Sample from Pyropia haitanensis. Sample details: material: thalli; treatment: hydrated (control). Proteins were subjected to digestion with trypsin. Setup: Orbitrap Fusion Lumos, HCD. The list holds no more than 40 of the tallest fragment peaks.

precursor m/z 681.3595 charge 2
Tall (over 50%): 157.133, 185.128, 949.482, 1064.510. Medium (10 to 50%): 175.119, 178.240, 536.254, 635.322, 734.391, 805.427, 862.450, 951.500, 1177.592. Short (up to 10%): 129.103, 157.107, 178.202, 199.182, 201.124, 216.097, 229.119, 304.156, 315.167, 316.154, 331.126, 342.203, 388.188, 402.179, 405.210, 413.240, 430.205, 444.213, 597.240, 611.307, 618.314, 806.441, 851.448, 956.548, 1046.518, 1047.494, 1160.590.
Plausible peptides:
* ALLDSGAVVMTER (prob. 99%)
PTMs: none; Calculated mass: 1360.7021 Da; Error: +1.8 ppm; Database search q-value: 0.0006; Source protein: carbonic anhydrase (A0A075WWF4); Position in protein: 248-260; Stretches of unproven order: A1-L2, T11-E12
Ion assignments: 175.12 y1 | 405.21 y3 | 536.25 y4 | 635.32 y5 | 734.39 y6 | 805.43 y7 | 862.45 y8 | 949.48 y9 | 1064.51 y10 | 1177.59 y11 | 185.13 b2 | 413.24 b4 | 388.19 y3-NH3 | 157.13 a2 | 201.12 int(LD-CO) | 216.10 int(SGA) | 229.12 int(LD) | 315.17 int(SGAV) | 316.15 int(LDS) | 331.13 int(DSGA) | 342.20 int(LLD)